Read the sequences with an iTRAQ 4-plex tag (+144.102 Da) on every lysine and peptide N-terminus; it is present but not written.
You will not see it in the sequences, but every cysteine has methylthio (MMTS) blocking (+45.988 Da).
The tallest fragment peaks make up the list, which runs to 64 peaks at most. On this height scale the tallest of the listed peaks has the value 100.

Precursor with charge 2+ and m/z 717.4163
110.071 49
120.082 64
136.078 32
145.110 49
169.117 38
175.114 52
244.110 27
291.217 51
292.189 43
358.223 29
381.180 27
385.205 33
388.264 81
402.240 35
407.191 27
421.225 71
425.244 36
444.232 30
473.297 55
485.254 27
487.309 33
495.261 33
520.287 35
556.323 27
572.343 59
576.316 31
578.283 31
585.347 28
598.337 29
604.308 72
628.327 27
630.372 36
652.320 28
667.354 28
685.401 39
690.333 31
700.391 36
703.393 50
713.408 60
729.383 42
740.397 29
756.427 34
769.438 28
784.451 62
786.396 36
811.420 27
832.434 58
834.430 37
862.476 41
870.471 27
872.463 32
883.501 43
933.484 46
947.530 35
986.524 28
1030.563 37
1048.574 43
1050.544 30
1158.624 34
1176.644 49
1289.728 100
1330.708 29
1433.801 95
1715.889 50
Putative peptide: LQTLFDVIGQR [probable, 90%]
Chemical formula: C62[13C]3H108N17[15N]O18
Theoretical neutral mass: 1432.8160 Da
Bonds covered: 4 of 10
Protein: NAD(P)-dependent oxidoreductase (DN052_07925, A0A2W1KPB3)
Position in protein: 145-155
Neutral mass: 1432.818 Da
Matched peaks: imm F (120.082) | intact tag (145.110) | b3 (487.309) | y5 (572.343) | b6 (862.476) | y8 (947.530) | y9-H2O (1030.563) | y9 (1048.574) | y10-H2O (1158.624) | y10 (1176.644)

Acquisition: Derived from Acidithiobacillus ferrooxidans ATCC 53993. The study asks how the biomining acidophile Acidithiobacillus ferrooxidans ATCC 53993 copes with high cadmium concentrations. Cells grown without cadmium, cells adapted to 100 mM CdSO4 and cells given a 60 min shock in 75 mM CdSO4 were compared by iTRAQ 4-plex quantitative proteomics. The three labelled samples were pooled into one mix, which was injected three times as technical replicates. Recorded for this sample: strain: ATCC 53993; material: cells; itraq mix: control (114), adapted to 100 mM CdSO4 (115), 60 min shock in 75 mM CdSO4 (116). Digestion enzyme: trypsin. Data acquired on TripleTOF 5600.